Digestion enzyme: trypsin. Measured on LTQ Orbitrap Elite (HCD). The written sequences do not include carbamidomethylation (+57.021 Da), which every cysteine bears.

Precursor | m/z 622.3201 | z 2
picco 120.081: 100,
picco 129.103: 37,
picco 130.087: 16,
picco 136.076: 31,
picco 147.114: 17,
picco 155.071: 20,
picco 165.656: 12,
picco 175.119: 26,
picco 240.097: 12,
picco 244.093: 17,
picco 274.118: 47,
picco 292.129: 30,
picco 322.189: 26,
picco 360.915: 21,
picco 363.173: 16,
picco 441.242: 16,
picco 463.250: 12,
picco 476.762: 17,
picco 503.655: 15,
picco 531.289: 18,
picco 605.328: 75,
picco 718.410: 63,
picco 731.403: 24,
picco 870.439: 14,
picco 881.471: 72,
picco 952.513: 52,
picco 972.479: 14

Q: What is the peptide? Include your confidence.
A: GSFAYLSDQKK
Assignment confidence: confident

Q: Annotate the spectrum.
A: {"immonium F": 120.081, "y1-H2O": 129.103, "y1-NH3": 130.087, "immonium Y": 136.076, "y1": 147.114, "internal DQ": 244.093, "b3-H2O": 274.118, "b3": 292.129, "b4": 363.173, "y7^2": 441.242, "y8^2": 476.762, "y5": 605.328, "y6": 718.410, "y7": 881.471, "y8": 952.513}

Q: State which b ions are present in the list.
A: b3 and b4.

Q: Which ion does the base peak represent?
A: m/z 120.081 corresponds to immonium F, i.e. the immonium ion of phenylalanine.

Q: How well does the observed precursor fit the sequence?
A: The m/z should be 622.3195 in theory, so the error is +1.0 ppm.

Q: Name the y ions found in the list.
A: y1, y5, y6, y7 and y8.